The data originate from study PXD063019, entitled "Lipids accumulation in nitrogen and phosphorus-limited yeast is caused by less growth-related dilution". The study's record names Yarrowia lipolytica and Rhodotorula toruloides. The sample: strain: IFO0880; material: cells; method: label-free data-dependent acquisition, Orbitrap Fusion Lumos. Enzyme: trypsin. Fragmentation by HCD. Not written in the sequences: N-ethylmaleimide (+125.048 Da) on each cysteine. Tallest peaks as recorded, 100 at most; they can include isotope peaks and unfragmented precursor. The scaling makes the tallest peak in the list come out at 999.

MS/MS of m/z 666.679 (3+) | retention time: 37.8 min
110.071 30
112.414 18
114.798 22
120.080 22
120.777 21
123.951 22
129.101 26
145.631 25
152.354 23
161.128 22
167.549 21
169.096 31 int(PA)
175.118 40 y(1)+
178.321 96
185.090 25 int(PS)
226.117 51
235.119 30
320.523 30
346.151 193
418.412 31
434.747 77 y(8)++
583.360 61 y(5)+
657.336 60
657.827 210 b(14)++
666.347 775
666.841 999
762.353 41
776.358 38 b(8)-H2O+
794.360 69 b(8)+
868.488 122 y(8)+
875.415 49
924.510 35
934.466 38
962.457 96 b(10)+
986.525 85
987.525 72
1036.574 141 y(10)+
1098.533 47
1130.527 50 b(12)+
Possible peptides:
#1 RSSSTSSTPAPAPSTPTIPR (90%)
PTMs: none | Elemental formula: C83H140N26O31